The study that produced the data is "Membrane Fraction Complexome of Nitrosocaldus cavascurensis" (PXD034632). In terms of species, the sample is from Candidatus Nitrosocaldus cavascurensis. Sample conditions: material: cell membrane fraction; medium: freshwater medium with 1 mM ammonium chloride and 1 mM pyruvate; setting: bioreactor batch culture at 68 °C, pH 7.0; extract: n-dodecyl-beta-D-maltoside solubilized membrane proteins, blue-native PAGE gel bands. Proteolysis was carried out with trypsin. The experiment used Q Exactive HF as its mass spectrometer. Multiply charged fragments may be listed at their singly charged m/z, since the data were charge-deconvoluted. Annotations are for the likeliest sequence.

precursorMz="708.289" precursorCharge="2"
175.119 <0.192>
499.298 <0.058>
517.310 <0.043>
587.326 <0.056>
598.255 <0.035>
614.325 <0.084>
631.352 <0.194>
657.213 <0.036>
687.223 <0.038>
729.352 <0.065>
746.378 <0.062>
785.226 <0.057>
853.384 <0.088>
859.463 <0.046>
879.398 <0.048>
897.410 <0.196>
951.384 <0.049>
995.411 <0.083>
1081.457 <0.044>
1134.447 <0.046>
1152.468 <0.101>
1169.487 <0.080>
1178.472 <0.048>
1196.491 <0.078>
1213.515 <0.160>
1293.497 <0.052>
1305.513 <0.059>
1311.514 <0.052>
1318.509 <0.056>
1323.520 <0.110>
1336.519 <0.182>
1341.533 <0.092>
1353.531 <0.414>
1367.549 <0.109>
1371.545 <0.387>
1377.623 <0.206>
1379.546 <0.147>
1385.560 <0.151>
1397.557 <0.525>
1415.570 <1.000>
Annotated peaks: 1415.57 (p), 631.35 (y(5)), 175.12 (y(1)), 1213.52 (y(10)), 614.33 (y(5)-17), 995.41 (y(8)-17), 1196.49 (y(10)-17), 729.35 (y(6)-17), 746.38 (y(6)), 499.30 (y(4)-18), 785.23 (b(7)), 1311.51 (y(11)-17), 859.46 (y(7)), 1081.46 (y(9)-18), 517.31 (y(4)), 598.26 (y(10)-18^2)
Leading candidate: SDNSDLDNTQIR, carrying a calcium ion in place of two protons (+37.947 Da) at an undetermined site
ID confidence: 0.90